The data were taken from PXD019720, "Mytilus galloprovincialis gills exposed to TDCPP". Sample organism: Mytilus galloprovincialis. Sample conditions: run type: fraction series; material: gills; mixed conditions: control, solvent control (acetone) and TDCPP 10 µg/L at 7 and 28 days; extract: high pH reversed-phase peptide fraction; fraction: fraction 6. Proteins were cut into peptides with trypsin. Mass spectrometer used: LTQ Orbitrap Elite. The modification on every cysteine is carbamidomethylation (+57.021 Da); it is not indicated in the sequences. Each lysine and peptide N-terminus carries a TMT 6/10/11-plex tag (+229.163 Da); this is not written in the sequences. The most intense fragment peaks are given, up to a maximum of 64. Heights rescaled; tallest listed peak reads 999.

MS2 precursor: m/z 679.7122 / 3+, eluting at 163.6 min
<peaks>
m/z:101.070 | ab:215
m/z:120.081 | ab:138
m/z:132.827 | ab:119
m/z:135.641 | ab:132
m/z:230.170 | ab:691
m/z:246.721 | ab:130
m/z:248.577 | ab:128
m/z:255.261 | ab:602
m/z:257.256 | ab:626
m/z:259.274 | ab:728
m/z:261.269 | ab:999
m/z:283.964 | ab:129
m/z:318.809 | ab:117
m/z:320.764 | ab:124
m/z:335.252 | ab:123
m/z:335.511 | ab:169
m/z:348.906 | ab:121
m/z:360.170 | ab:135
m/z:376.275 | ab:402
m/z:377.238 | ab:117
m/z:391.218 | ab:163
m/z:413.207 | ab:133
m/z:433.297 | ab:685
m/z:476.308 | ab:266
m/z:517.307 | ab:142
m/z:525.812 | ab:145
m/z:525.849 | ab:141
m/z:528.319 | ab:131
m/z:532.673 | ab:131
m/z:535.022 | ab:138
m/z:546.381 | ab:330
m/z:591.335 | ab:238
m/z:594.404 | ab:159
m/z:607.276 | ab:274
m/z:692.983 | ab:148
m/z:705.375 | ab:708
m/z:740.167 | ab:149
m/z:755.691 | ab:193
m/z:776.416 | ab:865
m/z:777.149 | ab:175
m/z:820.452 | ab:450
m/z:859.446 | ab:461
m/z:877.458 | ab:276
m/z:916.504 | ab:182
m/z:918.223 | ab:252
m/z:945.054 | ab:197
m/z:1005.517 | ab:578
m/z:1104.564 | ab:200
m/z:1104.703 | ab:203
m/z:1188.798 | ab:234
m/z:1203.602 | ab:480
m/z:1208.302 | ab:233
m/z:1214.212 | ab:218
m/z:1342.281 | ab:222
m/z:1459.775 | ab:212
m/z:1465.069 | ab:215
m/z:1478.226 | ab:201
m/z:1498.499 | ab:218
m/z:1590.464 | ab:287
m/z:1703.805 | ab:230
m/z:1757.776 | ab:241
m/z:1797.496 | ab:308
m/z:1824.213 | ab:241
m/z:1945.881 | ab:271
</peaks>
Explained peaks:
y1 376.275
y2 433.297
y3 546.381
y5 820.452
b1 377.238
b2 476.308
b3 591.335
b4 705.375
b5 776.416
b6 877.458
b7 1005.517
y6-NH3 916.504
b6-H2O 859.446
immonium Q 101.070
immonium F 120.081
tag ion 230.170
Match: FVDNATQVINCIGK, 99%
Chemical formula: C84[13C]8H151N21[15N]2O26S | Calculated mass: 2036.1130 Da | Matched intensity: 37% | Bonds covered: 11 of 13 | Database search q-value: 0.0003 | Taxon: Mytilus galloprovincialis | Observed mass: 2036.115 Da | Order not fixed by the main ion series: V8-I9, N10-C11